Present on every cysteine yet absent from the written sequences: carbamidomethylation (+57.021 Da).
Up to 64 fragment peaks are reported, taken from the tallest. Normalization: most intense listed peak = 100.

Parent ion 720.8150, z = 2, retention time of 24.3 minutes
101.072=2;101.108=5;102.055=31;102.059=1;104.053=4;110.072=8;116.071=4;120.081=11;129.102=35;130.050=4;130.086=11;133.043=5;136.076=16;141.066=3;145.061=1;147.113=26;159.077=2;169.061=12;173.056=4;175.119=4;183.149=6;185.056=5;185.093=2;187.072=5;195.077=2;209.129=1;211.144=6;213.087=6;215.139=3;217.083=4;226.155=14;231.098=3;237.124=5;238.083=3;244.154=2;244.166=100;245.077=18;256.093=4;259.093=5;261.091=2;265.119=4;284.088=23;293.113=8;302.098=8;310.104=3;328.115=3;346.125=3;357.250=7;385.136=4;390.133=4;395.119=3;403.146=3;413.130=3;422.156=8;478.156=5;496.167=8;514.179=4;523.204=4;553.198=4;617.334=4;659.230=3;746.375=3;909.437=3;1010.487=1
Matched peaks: {"y1": 147.113, "y2": 244.166, "y3": 357.250, "y5": 617.334, "y6": 746.375, "y7": 909.437, "y8": 1010.487, "b2": 187.072, "b3": 302.098, "y1-H2O": 129.102, "y1-NH3": 130.086, "y2-H2O": 226.155, "b2-H2O": 169.061, "b3-H2O": 284.088, "b4-H2O": 413.130, "b5-H2O": 514.179, "a1": 102.055, "a2": 159.077, "int GD-CO": 145.061, "int GD": 173.056, "int IP-CO": 183.149, "int IP": 211.144, "int ET-H2O": 213.087, "int DE-CO": 217.083, "int ET": 231.098, "int TY-CO": 237.124, "int DE": 245.077, "int EE": 259.093, "int EM": 261.091, "int TY": 265.119, "int YE": 293.113, "int DET-H2O": 328.115, "int DET": 346.125, "int EEM": 390.133, "int GDET": 403.146, "int YEE": 422.156, "int ETYE": 523.204, "int YEEM": 553.198, "imm(K)": 101.108, "imm(M)": 104.053, "imm(Y)": 136.076}
ID: EGDETYEEMIPK [high, 99%]
Modified residues: none | Elemental formula: C61H93N13O25S | Calculated monoisotopic mass: 1439.6126 Da | Error: +2.0 ppm | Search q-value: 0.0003 | Protein: DNA-directed RNA polymerase subunit beta' (rpoC, A0A191W0Z3)

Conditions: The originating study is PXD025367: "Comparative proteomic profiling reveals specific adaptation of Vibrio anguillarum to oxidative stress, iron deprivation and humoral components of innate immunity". The sample comes from Vibrio anguillarum. The protein sample was treated with trypsin for digestion. The instrument in this experiment was Q Exactive; ions were fragmented by HCD.